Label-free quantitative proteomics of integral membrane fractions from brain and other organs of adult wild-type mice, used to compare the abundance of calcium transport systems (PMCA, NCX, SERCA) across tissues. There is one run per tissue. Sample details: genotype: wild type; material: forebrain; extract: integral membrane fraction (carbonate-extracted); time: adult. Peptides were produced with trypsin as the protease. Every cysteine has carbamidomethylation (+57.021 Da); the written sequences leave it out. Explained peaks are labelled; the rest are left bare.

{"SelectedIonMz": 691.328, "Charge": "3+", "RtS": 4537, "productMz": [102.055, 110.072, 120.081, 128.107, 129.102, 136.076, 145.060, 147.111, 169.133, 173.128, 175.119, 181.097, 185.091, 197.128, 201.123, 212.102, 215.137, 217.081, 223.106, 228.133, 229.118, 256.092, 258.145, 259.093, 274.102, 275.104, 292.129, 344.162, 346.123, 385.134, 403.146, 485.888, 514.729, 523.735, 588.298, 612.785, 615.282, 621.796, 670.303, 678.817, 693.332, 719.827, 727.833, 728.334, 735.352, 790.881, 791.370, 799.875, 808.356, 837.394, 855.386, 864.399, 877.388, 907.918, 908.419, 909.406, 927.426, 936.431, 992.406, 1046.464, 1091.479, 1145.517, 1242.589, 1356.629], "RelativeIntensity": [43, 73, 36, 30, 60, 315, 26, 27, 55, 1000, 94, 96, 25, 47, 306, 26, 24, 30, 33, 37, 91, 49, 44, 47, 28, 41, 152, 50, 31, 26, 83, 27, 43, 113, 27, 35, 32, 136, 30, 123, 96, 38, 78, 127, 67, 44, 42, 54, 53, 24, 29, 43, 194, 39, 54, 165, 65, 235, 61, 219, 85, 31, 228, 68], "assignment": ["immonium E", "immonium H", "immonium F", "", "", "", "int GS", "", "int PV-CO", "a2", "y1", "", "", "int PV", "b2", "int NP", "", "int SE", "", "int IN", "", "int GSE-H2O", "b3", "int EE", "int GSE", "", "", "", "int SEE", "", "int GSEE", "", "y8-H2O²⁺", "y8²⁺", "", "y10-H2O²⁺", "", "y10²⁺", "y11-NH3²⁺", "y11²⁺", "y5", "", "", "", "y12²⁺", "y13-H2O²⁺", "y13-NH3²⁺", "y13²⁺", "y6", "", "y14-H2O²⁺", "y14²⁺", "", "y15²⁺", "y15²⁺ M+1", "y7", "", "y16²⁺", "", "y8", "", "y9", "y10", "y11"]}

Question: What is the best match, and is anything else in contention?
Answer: SLGSEEINPVHTDNFQER
Confidence: firm, 99%